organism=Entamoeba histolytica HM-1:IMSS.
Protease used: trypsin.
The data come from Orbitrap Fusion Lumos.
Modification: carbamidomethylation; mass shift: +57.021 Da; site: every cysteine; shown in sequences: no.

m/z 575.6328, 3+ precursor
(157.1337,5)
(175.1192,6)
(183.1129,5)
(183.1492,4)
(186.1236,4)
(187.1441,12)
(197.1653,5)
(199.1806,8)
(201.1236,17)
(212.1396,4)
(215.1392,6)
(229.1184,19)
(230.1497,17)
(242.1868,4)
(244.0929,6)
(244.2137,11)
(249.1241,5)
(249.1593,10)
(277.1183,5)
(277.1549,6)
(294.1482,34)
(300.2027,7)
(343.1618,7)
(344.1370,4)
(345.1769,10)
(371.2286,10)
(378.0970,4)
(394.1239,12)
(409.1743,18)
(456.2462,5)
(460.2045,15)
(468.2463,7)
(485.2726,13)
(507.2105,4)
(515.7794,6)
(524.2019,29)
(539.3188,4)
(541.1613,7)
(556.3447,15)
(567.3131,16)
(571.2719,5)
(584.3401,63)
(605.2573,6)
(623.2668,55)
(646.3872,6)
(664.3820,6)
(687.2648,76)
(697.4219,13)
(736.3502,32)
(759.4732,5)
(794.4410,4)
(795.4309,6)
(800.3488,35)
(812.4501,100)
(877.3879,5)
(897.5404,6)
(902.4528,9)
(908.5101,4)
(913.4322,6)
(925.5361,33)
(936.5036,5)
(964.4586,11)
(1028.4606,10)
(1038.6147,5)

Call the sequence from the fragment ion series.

The neutral mass is 1723.877 Da for the 3+ precursor at m/z 575.6328.

y-ion series, C-terminus onward, starting at 19.018 (water plus a proton):
y2 294.1482: +275.1304 = a gap (could be F + Q, or K + M(+15.99), in either order)
y3 409.1743: +115.0261 = D
y4 524.2019: +115.0276 = D
y5 687.2648: +163.0629 = Y
y6 800.3488: +113.0840 = L/I
y7 913.4322: +113.0834 = L/I
y8 1028.4606: +115.0284 = D
Step from the final y ion to the whole peptide (MH+): 696.42 = a gap of unknown composition

b series, N-terminal end first, starting from the mass of a proton (1.007):
b2 242.1868: +241.1795 = a gap (could be K + L/I, in either order)
b3 371.2286: +129.0418 = E
b4 485.2726: +114.0440 = N
b5 584.3401: +99.0675 = V
b6 697.4219: +113.0818 = L/I
b7 812.4501: +115.0282 = D
b8 925.5361: +113.0860 = L/I
b9 1038.6147: +113.0786 = L/I

The steps fix (241.1795 Da)ENVLDLLYDD(275.1304 Da), where a mass stands for residues that they leave open. Each L may be isoleucine.

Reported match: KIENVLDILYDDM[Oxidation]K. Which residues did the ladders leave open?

KI weighs 241.179, for the gap of 241.1795.
M[Oxidation]K weighs 275.130, for the gap of 275.1304.
Peptide mass: 1723.870 Da (calculated).

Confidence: confident, 99%
Fragment matches: b7 = 812.4501 | y5 = 687.2648 | b5 = 584.3401 | y5-64 = 623.2668 | y6 = 800.3488 | y2 = 294.1482 | b8 = 925.5361 | y6-64 = 736.3502 | y4 = 524.2019 | internal LD = 229.1184 | y3 = 409.1743 | internal LD-28 = 201.1236 | y2-64 = 230.1497 | b5-17 = 567.3131 | a5 = 556.3447 | y4-64 = 460.2045 | b6 = 697.4219 | b4 = 485.2726 | internal YDD = 394.1239 | y8-64 = 964.4586 | b3 = 371.2286 | y3-64 = 345.1769 | internal LY-28 = 249.1593 | y8 = 1028.4606 | b4-17 = 468.2463 | internal YDDM[Oxidation] = 541.1613 | internal ENV = 343.1618 | y7 = 913.4322 | internal EN = 244.0929 | a8 = 897.5404 | b7-17 = 795.4309 | internal LY = 277.1549 | b9 = 1038.6147 | y9^2 = 571.2719 | internal IENV = 456.2462 | y2-17 = 277.1183 | internal LYDD = 507.2105 | y5^2 = 344.1370 | internal DDM[Oxidation] = 378.0970 | b7-18 = 794.4410 | b8-17 = 908.5101 | b2 = 242.1868